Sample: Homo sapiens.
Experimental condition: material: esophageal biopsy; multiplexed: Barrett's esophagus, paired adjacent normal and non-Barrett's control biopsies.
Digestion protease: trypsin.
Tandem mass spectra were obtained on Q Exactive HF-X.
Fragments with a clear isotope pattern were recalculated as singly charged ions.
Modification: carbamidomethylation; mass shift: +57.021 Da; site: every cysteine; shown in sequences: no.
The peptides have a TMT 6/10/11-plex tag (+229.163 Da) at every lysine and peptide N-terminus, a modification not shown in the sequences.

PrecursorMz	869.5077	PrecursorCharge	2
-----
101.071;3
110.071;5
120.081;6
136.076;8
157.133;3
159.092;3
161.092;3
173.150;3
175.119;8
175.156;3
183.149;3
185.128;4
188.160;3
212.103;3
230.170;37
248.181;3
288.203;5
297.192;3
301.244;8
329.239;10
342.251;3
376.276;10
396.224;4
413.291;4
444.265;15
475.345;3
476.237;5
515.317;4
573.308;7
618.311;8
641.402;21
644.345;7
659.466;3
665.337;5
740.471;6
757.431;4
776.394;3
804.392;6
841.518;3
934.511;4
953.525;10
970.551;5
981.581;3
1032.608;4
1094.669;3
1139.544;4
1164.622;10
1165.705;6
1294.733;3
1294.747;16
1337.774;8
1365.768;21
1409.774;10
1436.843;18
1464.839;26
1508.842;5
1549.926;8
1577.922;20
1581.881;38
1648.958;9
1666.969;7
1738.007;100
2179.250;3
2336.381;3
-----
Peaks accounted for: 161.092 y2; 212.103 int(PGG); 230.170 tag ion; 301.244 a1; 329.239 b1; 396.224 int(PGGLA); 444.265 b2; 573.308 b3; 644.345 b4; 757.431 b5; 953.525 b7-NH3; 970.551 b7; 981.581 y11; 1094.669 y12; 1164.622 b10-NH3; 1165.705 y13; 1294.733 b11; 1294.747 y14; 1337.774 a12; 1365.768 b12; 1409.774 y15; 1436.843 a13; 1464.839 b13; 1549.926 a14; 1577.922 b14; 1648.958 b15; 1738.007 prec
Suggested sequence: VDEALGRPGGLAVLAA, very strong, 99%
Modifications: only the fixed ones | Formula: C74[13C]4H133N20[15N]O23 | Calculated mass: 1736.9988 Da | Error: +1.2 ppm | Intensity explained: 64% | Protein: Carbonic anhydrase 9 (CA9, Q16790) | Protein's organism: Homo sapiens | Observed mass: 1737.001 Da | Termini: one end was not made by the enzyme | Order taken from the database: G6-R7, P8-L11